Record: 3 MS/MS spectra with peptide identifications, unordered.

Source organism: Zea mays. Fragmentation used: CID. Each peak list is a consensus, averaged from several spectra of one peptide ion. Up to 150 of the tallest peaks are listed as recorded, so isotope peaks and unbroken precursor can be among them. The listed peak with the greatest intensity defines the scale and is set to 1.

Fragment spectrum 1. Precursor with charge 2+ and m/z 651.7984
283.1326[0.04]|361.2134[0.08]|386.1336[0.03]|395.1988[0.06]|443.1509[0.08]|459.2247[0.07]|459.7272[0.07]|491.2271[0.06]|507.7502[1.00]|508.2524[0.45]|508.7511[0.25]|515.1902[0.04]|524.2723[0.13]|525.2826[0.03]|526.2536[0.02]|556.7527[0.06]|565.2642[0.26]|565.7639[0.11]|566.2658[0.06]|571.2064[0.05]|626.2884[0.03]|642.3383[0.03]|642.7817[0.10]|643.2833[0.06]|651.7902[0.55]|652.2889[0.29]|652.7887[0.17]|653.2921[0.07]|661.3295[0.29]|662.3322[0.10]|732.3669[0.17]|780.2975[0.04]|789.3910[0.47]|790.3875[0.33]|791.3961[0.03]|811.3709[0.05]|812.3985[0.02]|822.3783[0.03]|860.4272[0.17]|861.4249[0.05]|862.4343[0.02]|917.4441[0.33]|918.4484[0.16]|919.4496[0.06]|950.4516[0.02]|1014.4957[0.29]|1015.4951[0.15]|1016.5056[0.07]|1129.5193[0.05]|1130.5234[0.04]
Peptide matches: {"[Acetyl]-MDPGAGAHYSVR": "99%"}
Theoretical neutral mass: 1301.5823 Da
Assignments:
  283.1326 PGAG internal
  361.2134 y3
  386.1336 b3
  395.1988 y7^2+
  443.1509 b4
  459.2247 y9^2+
  459.7272 y9^2+ isotope
  491.2271 PGAGAH internal
  507.7502 y10^2+
  508.2524 y10^2+ isotope
  508.7511 y10^2+ 2nd isotope
  524.2723 y4
  525.2826 y4 isotope
  556.7527 y11-17^2+
  565.2642 y11^2+
  565.7639 y11^2+ isotope
  566.2658 y11^2+ 2nd isotope
  571.2064 b6
  642.7817 precursor-18^2+
  643.2833 precursor-18^2+ isotope
  651.7902 precursor^2+
  652.2889 precursor^2+ isotope
  652.7887 precursor^2+ 2nd isotope
  653.2921 precursor^2+ 3rd isotope
  661.3295 y5
  662.3322 y5 isotope
  732.3669 y6
  789.3910 y7
  790.3875 y7 isotope
  791.3961 y7 2nd isotope
  860.4272 y8
  861.4249 y8 isotope
  862.4343 y8 2nd isotope
  917.4441 y9
  918.4484 y9 isotope
  919.4496 y9 2nd isotope
  1014.4957 y10
  1015.4951 y10 isotope
  1016.5056 y10 2nd isotope
  1129.5193 y11
  1130.5234 y11 isotope

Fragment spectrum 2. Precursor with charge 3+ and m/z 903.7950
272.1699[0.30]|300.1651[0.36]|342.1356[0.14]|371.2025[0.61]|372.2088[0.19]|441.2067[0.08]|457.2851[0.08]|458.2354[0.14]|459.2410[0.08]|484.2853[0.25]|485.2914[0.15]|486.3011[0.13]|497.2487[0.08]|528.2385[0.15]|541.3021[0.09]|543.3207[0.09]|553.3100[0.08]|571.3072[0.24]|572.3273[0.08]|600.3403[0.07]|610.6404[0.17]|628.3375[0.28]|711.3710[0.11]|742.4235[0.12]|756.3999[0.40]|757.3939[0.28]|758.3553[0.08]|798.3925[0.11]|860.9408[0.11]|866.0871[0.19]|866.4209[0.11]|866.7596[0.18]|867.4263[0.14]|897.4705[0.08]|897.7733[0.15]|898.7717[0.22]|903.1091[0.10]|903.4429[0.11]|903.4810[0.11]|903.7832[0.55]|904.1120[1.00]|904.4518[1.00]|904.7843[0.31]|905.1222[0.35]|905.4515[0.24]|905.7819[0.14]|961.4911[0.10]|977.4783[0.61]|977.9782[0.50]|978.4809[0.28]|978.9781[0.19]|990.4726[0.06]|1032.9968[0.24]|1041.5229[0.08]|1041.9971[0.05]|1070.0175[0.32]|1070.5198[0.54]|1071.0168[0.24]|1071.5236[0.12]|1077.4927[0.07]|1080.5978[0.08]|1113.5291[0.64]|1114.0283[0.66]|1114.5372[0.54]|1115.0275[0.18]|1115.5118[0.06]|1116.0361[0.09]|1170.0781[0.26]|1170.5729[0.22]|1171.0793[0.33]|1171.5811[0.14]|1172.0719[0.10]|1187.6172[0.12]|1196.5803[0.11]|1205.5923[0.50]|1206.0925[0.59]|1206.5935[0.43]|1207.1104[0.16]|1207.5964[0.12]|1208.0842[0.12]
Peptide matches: {"LWALSGQPLLDMIGHSSLVYSVDAH": "99%"}
Theoretical neutral mass: 2708.3632 Da
Assignments:
  272.1699 a2
  300.1651 b2
  342.1356 y3
  371.2025 b3
  372.2088 b3 isotope
  441.2067 y4
  458.2354 WALS internal
  459.2410 WALS internal isotope
  484.2853 b4
  485.2914 b4 isotope
  528.2385 y5
  543.3207 a5
  553.3100 b5-18
  571.3072 b5
  600.3403 a6
  628.3375 b6
  756.3999 b7
  757.3939 b7 isotope
  758.3553 y14^2+
  866.0871 y24^3+
  866.4209 y24^3+ isotope
  866.7596 y24^3+ 2nd isotope
  897.7733 precursor-18^3+
  903.7832 precursor^3+
  904.1120 precursor^3+ isotope
  904.4518 precursor^3+ 2nd isotope
  904.7843 precursor^3+ 3rd isotope
  977.4783 y18^2+
  977.9782 y18^2+ isotope
  978.4809 y18^2+ 2nd isotope
  978.9781 y18^2+ 3rd isotope
  990.4726 y9
  1032.9968 y19-17^2+
  1041.5229 y19^2+
  1070.0175 y20^2+
  1070.5198 y20^2+ isotope
  1071.0168 y20^2+ 2nd isotope
  1071.5236 y20^2+ 3rd isotope
  1077.4927 y10
  1113.5291 y21^2+
  1114.0283 y21^2+ isotope
  1114.5372 y21^2+ 2nd isotope
  1115.0275 y21^2+ 3rd isotope
  1170.0781 y22^2+
  1170.5729 y22^2+ isotope
  1171.0793 y22^2+ 2nd isotope
  1171.5811 y22^2+ 3rd isotope
  1205.5923 y23^2+
  1206.0925 y23^2+ isotope
  1206.5935 y23^2+ 2nd isotope
  1207.1104 y23^2+ 3rd isotope

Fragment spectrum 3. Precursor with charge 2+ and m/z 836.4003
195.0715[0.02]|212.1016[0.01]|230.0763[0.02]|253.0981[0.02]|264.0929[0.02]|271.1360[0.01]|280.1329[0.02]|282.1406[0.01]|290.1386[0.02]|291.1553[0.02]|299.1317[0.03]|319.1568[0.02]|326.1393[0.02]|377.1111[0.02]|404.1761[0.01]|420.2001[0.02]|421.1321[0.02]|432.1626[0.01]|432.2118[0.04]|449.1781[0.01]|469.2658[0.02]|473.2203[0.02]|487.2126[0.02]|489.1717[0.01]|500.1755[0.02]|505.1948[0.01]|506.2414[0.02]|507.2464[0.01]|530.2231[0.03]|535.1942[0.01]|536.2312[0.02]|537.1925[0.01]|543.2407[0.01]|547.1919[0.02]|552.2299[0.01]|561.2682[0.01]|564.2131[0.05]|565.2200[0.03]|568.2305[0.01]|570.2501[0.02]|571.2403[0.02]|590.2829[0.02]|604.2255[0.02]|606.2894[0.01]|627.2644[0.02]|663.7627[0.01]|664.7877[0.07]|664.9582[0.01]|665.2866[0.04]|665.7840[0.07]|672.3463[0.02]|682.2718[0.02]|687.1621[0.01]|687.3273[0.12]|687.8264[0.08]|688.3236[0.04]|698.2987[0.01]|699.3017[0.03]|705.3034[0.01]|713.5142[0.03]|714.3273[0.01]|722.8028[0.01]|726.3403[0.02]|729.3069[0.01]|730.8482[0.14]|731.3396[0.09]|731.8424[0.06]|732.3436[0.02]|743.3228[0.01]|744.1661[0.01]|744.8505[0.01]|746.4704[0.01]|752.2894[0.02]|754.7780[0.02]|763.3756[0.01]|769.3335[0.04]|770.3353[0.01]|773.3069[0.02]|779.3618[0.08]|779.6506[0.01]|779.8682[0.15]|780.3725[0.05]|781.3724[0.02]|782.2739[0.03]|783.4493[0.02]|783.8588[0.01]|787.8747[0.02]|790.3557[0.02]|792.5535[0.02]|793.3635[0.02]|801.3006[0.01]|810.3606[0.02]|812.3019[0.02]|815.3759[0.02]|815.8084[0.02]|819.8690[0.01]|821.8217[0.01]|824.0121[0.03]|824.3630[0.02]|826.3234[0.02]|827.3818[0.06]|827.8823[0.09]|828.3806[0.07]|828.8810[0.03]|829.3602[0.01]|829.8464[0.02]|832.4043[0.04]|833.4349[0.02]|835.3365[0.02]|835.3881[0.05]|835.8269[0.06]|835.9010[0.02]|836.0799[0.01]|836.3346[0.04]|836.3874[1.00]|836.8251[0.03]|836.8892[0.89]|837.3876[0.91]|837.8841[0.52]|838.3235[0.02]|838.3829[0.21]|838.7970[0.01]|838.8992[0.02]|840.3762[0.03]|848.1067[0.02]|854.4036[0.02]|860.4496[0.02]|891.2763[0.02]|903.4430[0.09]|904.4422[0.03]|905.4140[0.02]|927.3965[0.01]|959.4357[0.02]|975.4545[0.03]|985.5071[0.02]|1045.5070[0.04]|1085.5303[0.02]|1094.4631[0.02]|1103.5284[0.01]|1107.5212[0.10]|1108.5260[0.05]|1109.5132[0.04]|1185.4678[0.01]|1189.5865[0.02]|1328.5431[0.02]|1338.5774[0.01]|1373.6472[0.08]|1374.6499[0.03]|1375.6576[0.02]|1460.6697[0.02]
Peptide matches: {"NPSPSSGAAASIAEAADR": "99%"}
Theoretical neutral mass: 1670.7860 Da
Assignments:
  195.0715 b2-17
  212.1016 b2
  271.1360 a3
  282.1406 PSP internal
  290.1386 y2
  299.1317 b3
  432.2118 y4
  543.2407 y5-18
  552.2299 b6-18
  561.2682 y5
  570.2501 b6
  627.2644 b7
  687.3273 y15^2+
  687.8264 y15^2+ isotope
  688.3236 y15^2+ 2nd isotope
  698.2987 b8
  730.8482 y16^2+
  731.3396 y16^2+ isotope
  731.8424 y16^2+ 2nd isotope
  732.3436 y16^2+ 3rd isotope
  752.2894 b9-17
  769.3335 b9
  770.3353 b9 isotope
  779.3618 y17^2+
  815.3759 y8-17
  827.3818 precursor-18^2+
  827.8823 precursor-17^2+
  828.3806 precursor-17^2+ isotope
  828.8810 precursor-17^2+ 2nd isotope
  832.4043 y8
  836.3874 precursor^2+
  836.8892 precursor^2+ isotope
  837.3876 precursor^2+ 2nd isotope
  837.8841 precursor^2+ 3rd isotope
  840.3762 b10
  903.4430 y9
  904.4422 y9 isotope
  927.3965 b11
  1045.5070 y11
  1085.5303 y12-17
  1094.4631 b13-17
  1189.5865 y13
  1373.6472 y15
  1374.6499 y15 isotope
  1375.6576 y15 2nd isotope
  1460.6697 y16